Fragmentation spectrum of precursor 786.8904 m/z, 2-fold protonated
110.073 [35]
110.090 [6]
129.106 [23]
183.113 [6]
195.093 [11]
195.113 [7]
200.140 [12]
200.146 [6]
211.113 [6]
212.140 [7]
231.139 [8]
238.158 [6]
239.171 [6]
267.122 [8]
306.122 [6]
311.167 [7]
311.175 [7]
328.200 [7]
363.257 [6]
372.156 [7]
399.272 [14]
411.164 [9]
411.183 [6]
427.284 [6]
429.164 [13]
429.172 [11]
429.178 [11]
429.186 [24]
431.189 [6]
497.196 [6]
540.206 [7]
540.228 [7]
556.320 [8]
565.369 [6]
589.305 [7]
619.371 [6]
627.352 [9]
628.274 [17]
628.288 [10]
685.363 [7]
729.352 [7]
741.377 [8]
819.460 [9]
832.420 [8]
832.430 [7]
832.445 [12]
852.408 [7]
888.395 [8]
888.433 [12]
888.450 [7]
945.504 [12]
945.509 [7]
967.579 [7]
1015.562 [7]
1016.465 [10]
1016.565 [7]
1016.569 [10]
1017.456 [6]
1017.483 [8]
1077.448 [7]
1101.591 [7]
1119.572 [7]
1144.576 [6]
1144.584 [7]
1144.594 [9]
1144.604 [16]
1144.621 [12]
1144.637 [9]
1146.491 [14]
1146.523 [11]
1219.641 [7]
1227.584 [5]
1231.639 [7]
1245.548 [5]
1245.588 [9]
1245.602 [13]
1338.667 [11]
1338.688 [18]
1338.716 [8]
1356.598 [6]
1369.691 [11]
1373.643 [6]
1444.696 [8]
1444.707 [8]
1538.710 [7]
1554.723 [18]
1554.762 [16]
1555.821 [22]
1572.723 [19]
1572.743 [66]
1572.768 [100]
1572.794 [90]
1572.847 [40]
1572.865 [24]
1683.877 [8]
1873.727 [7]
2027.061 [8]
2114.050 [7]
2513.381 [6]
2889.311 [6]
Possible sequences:
#1 KAQVEEFLAQHGSE - 0.99
PTMs: none; Chemical formula: C68H105N19O24; Calculated monoisotopic mass: 1571.7580 Da; Mass error: +5.2 ppm; Intensity explained: 32%; Bonds covered: 11 of 13; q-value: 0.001; From protein: Procollagen-lysine,2-oxoglutarate 5-dioxygenase 1 (PLOD1, Q02809); Location: 330-343; Taxon: Homo sapiens; Residues the ladder does not order: H11-G12, S13-E14
Annotation:
immonium H 110.073
b2-NH3 183.113
b2 200.140
b3-NH3 311.175
b3 328.200
a4 399.272
y4-H2O 411.164
b4 427.284
y4 429.172
y5-NH3 540.206
b5 556.320
y6 628.274
b6 685.363
y7 741.377
b7 832.420
y8 888.433
b8 945.504
b9 1016.565
y9 1017.456
b10 1144.604
y10 1146.491
y11-H2O 1227.584
y11 1245.588
b12 1338.688
y12-NH3 1356.598
y12 1373.643
y13 1444.696
prec 1572.768

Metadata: Sample source (organism): Homo sapiens. Recorded for this sample: run type: fraction series; strain: IHW09100; material: HLA-homozygous B lymphoblastoid cells; medium: RPMI with 15% fetal bovine serum and sodium pyruvate; extract: HLA-DQ-bound peptides (SPVL3 antibody affinity eluate); fraction: RP-HPLC fraction 20. No protease digestion was performed before the peptides were measured. Instrument = TripleTOF 5600.